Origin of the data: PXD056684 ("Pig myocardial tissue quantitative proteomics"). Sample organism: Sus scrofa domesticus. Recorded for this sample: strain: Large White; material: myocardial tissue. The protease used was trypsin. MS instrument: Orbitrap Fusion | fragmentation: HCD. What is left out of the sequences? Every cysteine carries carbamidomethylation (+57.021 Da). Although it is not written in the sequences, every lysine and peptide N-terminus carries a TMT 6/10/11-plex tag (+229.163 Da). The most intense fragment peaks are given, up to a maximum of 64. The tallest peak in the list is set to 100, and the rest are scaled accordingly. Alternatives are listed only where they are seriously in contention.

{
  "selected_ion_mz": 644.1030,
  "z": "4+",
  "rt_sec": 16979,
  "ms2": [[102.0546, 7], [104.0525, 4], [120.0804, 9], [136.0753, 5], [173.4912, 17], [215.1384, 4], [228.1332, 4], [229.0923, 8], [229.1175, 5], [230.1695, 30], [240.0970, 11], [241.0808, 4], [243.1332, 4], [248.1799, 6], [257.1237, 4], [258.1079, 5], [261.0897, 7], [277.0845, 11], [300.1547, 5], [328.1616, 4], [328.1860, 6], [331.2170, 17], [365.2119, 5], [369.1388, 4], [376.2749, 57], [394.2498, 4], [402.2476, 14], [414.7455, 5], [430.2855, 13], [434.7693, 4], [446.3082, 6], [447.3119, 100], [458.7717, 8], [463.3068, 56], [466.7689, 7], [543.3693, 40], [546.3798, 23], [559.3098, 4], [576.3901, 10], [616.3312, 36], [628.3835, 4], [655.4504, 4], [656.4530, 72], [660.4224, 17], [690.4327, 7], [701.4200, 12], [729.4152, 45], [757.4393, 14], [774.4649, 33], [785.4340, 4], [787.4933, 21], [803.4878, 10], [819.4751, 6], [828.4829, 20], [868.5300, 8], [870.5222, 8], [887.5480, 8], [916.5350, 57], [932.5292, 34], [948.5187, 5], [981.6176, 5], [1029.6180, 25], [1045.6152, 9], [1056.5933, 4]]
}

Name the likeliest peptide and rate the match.
TPMGIVLDALEQQEENISK
Reliability: 99%

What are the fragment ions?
{"y_1+": 376.2749, "y_2+": 463.3068, "y_3+": 576.3901, "y_4+": 690.4327, "y_5+": 819.4751, "y_6+": 948.5187, "b_1+": 331.2170, "b_3+": 559.3098, "b_4+": 616.3312, "b_5+": 729.4152, "b_6+": 828.4829, "b_8+": 1056.5933, "a_5+": 701.4200, "int LDA": 300.1547, "int VLD": 328.1860, "immonium E": 102.0546, "immonium M": 104.0525, "whole tag": 230.1695}
Looks chimeric with: TVLIM(ox)ELINNVAK, 3+, precursor 644.73. Ions: b_2+ 430.2855, y_2+ 447.3119, b_3+ 543.3693, y_3+ 546.3798, b_4+ 656.4530, y_4+ 660.4224, y_5+ 774.4649, b_5+ 803.4878, y_6+ 887.5480, b_6+ 932.5292, b_7+ 1045.6152